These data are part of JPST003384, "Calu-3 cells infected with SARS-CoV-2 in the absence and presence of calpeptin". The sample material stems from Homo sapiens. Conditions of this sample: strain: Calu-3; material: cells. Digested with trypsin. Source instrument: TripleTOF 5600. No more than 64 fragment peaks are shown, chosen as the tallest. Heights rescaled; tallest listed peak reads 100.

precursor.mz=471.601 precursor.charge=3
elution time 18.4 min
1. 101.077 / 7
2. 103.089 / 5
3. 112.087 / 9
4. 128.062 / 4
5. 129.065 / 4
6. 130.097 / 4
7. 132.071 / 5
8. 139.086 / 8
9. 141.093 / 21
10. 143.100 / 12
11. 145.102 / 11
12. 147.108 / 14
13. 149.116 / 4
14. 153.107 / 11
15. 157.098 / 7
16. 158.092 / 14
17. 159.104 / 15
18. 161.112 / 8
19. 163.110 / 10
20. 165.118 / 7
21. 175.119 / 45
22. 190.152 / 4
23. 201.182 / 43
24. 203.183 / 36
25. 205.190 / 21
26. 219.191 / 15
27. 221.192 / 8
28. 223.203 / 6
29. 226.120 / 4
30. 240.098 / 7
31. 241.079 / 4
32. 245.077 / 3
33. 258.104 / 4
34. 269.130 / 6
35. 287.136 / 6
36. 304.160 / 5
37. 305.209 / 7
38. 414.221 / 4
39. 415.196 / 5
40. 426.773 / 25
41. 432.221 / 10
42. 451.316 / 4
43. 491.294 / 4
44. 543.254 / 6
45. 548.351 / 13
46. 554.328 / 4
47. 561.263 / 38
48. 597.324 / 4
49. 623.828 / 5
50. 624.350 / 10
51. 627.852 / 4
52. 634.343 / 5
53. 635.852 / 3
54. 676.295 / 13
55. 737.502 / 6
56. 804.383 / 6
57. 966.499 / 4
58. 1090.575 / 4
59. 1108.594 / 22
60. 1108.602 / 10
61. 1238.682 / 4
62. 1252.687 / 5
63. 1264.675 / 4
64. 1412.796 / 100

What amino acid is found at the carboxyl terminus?
Arginine, symbol R.

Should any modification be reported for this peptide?
Yes. Present: an iTRAQ 8-plex tag on the N-terminus and an iTRAQ 8-plex tag on K1.

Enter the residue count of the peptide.
Its length is 7 residues.

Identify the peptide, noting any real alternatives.
[+304.2054]-K[+304.2054]DEAGER (0.98)

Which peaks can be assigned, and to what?
1412.796 parent, 175.119 y1, 561.263 y5, 426.773 b2++, 158.092 y1-NH3, 676.295 y6, 432.221 y4, 112.087 Imm-R-NH3, 543.254 y5-H2O, 737.502 b1, 287.136 y2-NH3, 304.160 y2, 415.196 y4-NH3, 491.294 b3++, 1238.682 b6

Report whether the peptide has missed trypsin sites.
It contains 1, located after K1.

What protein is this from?
Polyamine-modulated factor 1-binding protein 1 (PMFBP1, Q8TBY8), residues 2 to 8.